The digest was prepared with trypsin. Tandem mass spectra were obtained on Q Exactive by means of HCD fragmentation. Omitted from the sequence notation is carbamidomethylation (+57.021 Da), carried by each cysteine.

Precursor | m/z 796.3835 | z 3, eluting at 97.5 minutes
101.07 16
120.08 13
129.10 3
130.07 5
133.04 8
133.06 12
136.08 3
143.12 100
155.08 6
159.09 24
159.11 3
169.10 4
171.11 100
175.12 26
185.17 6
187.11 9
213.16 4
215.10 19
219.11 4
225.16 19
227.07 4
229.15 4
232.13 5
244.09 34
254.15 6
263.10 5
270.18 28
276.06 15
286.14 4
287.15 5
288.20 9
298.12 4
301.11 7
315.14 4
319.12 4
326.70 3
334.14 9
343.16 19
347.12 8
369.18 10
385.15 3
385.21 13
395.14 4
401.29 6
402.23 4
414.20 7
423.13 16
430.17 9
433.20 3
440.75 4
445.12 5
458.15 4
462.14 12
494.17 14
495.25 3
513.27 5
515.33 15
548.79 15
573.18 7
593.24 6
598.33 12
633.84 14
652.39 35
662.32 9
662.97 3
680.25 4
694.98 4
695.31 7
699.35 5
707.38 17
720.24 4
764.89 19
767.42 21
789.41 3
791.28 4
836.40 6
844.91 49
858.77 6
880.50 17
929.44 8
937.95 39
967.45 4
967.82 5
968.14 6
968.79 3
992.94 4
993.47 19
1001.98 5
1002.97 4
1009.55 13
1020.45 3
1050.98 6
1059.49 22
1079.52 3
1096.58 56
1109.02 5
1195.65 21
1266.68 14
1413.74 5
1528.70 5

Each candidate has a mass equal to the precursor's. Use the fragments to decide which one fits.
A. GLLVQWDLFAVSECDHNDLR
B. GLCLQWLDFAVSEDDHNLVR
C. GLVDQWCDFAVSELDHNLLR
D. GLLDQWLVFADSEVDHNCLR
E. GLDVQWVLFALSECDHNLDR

GLVDQWCDFAVSELDHNLLR, choice C. The b and y ions that match come to 4 for A, 3 for B, 29 for C, 4 for D and 10 for E.

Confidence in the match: confident
Interpreted peaks:
175.12: y1
288.20: y2
401.29: y3
515.33: y4
652.39: y5
326.70: y5++
767.42: y6
880.50: y7
440.75: y7++
1009.55: y8
1096.58: y9
548.79: y9++
1195.65: y10
598.33: y10++
1266.68: y11
633.84: y11++
1413.74: y12
707.38: y12++
764.89: y13++
844.91: y14++
937.95: y15++
1001.98: y16++
1059.49: y17++
1109.02: y18++
171.11: b2
270.18: b3
385.21: b4
513.27: b5
699.35: b6
836.40: y14-NH3++
929.44: y15-NH3++
993.47: y16-NH3++
1050.98: y17-NH3++
495.25: b5-H2O
143.12: a2
159.11: internal-VS-CO
169.10: internal-VS-H2O
185.17: internal-LV-CO
187.11: internal-VS
213.16: internal-LV
215.10: internal-VD
219.11: internal-FA
244.09: internal-DQ
263.10: internal-DF
276.06: internal-CD
319.12: internal-WC-CO
334.14: internal-DFA
343.16: internal-VDQ
347.12: internal-WC
423.13: internal-CDF
430.17: internal-DQW
462.14: internal-WCD
494.17: internal-CDFA
101.07: immonium Q
120.08: immonium F
133.04: immonium C(cam)
159.09: immonium W